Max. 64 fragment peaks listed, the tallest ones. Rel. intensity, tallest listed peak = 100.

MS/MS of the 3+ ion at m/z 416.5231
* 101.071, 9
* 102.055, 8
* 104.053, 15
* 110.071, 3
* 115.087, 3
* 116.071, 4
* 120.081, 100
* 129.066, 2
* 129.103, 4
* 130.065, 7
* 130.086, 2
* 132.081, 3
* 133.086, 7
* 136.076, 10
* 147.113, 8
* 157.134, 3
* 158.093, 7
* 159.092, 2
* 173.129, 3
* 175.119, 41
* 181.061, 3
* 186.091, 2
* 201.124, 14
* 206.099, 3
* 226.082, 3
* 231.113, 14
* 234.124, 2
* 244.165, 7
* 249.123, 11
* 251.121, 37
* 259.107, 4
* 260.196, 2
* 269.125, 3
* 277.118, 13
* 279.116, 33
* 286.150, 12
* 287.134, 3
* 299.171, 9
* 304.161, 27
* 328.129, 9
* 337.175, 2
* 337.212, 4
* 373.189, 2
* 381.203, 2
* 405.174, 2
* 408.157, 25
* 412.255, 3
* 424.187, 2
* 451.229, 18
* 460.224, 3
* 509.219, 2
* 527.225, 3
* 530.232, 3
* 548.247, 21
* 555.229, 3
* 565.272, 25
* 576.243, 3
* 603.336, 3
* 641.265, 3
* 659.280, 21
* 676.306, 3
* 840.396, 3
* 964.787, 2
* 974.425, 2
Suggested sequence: MFEFQNFER, probability 99%
Modifications: none | Precursor mass error: +2.7 ppm | Cleavages seen: 7 of 8 | Protein: Mitofusin-2 (MFN2, O95140) | Protein positions: 335-343 | Taxon: Homo sapiens
Peaks accounted for: 101.071 is imm. Q; 102.055 is imm. E; 104.053 is imm. M; 120.081 is imm. F; 158.093 is y1-NH3; 175.119 is y1; 249.123 is internal-FE-CO; 251.121 is a2; 259.107 is internal-FE-H2O; 277.118 is internal-FE; 279.116 is b2; 286.150 is y2-H2O; 287.134 is y2-NH3; 304.161 is y2; 405.174 is internal-EFQ; 408.157 is b3; 424.187 is internal-FEF; 451.229 is y3; 548.247 is y4-NH3; 555.229 is b4; 565.272 is y4; 676.306 is y5-NH3; 840.396 is y6

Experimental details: The sample was taken from Homo sapiens. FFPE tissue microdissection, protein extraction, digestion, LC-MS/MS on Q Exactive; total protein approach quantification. The sample: material: colorectal tissue, microdissected cells (FFPE); clinical group: cancer. The peptides come from proteins digested with trypsin. Fragmented using HCD.